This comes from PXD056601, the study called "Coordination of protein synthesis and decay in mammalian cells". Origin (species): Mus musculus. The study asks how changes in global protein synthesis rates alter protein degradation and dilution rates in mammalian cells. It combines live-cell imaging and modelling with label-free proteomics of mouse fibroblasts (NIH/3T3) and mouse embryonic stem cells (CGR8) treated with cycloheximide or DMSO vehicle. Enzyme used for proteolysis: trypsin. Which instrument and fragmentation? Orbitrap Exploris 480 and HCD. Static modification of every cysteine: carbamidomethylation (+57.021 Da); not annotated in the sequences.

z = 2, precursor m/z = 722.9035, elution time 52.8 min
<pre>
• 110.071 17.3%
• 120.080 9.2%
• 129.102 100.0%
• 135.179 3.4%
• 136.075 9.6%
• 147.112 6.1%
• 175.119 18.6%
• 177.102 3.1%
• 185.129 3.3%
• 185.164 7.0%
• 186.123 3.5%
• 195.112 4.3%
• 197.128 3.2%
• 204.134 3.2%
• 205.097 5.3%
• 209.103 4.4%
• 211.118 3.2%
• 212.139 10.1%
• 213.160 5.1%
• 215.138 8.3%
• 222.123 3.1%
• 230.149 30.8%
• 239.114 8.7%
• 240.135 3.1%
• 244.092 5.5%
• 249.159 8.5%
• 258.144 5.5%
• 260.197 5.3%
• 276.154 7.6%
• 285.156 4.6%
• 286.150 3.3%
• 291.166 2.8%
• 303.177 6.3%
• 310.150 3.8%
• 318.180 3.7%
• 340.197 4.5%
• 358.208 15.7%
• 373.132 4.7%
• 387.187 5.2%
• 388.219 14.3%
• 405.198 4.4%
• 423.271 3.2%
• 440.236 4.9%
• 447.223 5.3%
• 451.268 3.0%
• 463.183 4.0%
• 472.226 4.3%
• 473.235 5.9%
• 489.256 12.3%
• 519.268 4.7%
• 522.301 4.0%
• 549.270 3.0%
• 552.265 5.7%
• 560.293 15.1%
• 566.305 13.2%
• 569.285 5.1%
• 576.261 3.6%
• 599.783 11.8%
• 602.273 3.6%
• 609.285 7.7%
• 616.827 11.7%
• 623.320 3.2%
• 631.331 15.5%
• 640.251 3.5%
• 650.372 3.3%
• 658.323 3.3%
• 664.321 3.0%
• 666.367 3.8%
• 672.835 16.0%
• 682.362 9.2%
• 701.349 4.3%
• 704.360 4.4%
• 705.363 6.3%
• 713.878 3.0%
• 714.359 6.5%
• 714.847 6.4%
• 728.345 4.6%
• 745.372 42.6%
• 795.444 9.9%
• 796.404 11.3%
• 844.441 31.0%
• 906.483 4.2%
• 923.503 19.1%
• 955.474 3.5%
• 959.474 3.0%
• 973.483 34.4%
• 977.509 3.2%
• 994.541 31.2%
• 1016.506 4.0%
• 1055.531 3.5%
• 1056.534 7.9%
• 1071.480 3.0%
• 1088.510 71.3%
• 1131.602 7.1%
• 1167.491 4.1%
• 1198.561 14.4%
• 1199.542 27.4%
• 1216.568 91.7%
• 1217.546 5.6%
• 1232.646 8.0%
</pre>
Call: IVTHAQLLEQHR
Probability: 95%
Mods: none
Formula: C63H105N21O18
Precursor mass error: -1.5 ppm
Intensity explained: 19%
Bonds covered: 10 of 11
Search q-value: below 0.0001
From protein: Multifunctional protein CAD (Cad, B2RQC6)
Assigned peaks: 110.071: immonium H | 175.119: y1 | 185.164: a2 | 213.160: b2 | 423.271: a4 | 440.236: y3 | 451.268: b4 | 489.256: y8-17^2 | 522.301: b5 | 566.305: y9^2 | 569.285: y4 | 616.827: y10^2 | 666.367: y11^2 | 682.362: y5 | 795.444: y6 | 906.483: y7-17 | 923.503: y7 | 977.509: y8-17 | 994.541: y8 | 1131.602: y9 | 1232.646: y10